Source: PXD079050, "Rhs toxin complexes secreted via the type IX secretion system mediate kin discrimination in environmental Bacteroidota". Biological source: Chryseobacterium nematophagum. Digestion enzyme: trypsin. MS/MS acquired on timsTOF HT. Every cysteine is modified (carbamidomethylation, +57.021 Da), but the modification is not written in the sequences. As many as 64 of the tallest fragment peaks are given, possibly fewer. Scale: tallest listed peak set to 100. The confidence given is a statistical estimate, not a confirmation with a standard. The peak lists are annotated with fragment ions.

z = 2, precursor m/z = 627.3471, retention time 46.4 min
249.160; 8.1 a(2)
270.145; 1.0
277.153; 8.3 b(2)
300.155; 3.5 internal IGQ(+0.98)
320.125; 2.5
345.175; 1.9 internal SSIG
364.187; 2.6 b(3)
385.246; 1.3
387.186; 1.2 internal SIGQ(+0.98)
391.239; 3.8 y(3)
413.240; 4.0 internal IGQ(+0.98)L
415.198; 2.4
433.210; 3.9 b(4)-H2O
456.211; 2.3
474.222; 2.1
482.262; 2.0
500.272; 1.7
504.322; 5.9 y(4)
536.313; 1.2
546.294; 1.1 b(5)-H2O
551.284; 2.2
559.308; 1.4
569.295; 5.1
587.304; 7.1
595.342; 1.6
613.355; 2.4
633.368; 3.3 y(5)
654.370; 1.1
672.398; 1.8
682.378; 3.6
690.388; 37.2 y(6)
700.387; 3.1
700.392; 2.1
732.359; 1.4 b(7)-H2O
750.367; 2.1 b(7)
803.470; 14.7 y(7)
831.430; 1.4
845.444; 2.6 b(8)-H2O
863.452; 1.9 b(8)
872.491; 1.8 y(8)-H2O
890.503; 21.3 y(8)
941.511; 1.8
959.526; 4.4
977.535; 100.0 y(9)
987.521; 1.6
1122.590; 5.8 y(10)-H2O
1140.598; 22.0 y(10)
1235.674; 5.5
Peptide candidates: {"IYSSIGQ(+0.98)LIMK": "high"}
PTMs: deamidation on Q7; Precursor error: +4.7 ppm; Intensity explained: 81%; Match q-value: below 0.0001; Measured neutral mass: 1252.680 Da; Residues the ladder does not order: I9-K11